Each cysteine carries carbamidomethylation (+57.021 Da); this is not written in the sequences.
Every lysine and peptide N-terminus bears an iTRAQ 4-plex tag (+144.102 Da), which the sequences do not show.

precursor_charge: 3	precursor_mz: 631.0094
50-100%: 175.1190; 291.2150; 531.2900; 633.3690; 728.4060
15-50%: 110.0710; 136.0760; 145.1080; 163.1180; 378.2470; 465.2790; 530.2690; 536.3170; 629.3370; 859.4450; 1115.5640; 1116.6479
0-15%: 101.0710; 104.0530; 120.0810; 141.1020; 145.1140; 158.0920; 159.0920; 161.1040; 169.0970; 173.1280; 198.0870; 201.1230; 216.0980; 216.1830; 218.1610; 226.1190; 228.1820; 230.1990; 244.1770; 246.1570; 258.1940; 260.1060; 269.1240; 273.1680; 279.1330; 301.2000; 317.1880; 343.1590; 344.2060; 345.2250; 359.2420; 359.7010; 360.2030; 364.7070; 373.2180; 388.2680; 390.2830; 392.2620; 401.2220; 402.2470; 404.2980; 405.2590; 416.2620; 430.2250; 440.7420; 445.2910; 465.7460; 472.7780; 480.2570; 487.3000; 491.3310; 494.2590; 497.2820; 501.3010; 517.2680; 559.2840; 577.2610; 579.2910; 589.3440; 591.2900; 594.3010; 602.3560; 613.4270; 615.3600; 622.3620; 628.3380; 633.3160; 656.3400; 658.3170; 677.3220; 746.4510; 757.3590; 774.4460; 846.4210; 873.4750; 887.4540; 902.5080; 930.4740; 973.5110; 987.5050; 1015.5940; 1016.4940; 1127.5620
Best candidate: QQEVVMAGASLPASSK
Match probability: 99%
Modifications: only the fixed ones
Monoisotopic mass: 1890.0124 Da
Mass error: -3.2 ppm
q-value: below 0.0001
From protein: Golgi resident protein GCP60 (Acbd3, Q8BMP6)
Protein's organism: Mus musculus
Order not fixed by the main ion series: A7-G8, A9-S10
Peak labels:
| m/z | ion |
|---|---|
| 101.0710 | Imm-Q |
| 104.0530 | Imm-M |
| 145.1080 | intact tag |
| 198.0870 | internal-GAS-18 |
| 216.0980 | internal-GAS |
| 260.1060 | internal-MAG |
| 273.1680 | b(1) |
| 291.2150 | y(1) |
| 317.1880 | y(5)(2+) |
| 343.1590 | internal-PASS |
| 378.2470 | y(2) |
| 401.2220 | b(2) |
| 465.2790 | y(3) |
| 530.2690 | b(3) |
| 536.3170 | y(4) |
| 615.3600 | y(5)-18 |
| 629.3370 | b(4) |
| 633.3690 | y(5) |
| 728.4060 | b(5) |
| 746.4510 | y(6) |
| 859.4450 | b(6) |
| 987.5050 | b(8) |
| 1127.5620 | b(10)-18 |

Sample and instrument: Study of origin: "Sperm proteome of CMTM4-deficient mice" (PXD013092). Source organism: Mus musculus. Protein cleavage by trypsin. The spectra were recorded on Q Exactive.